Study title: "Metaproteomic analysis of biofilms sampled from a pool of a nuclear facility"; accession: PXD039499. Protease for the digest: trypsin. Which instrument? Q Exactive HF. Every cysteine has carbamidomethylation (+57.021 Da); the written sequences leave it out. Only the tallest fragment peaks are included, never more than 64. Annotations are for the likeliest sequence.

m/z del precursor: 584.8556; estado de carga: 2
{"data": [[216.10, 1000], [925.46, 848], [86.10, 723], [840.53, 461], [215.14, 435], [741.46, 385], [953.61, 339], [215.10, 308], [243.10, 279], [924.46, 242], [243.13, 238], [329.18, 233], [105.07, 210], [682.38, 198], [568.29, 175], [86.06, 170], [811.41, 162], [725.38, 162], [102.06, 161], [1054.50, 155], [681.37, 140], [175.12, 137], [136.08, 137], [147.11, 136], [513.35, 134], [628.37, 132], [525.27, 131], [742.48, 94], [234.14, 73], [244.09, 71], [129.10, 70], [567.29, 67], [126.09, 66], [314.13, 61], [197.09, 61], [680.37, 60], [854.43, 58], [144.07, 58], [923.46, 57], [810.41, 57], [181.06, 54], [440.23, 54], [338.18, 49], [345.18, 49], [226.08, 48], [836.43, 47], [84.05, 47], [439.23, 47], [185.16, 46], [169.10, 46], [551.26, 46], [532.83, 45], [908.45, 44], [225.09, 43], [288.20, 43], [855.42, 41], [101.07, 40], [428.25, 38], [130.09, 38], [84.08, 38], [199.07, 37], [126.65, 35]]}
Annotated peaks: 147.11 y1+ +K | 513.35 y4+ +RPI | 628.37 y5+ +D | 741.46 y6+ +L | 840.53 y7+ +V | 953.61 y8+ +I | 216.10 b2+ +SQ | 329.18 b3+ +I | 428.25 b4+ +V | 129.10 y1-H2O+ | 130.09 y1-NH3+ | 532.83 y9-NH3++ | 199.07 b2-NH3+ | 84.05 imm Q-NH3 | 84.08 imm K-NH3 | 86.10 imm L/I | 101.07 imm Q
Best candidate: SQIVLDRPIK (confidence 99%)
Elemental formula: C52H93N15O15 | Backbone bonds with an ion: 6 of 9 | Order not fixed by the main ion series: S1-Q2, R7-I9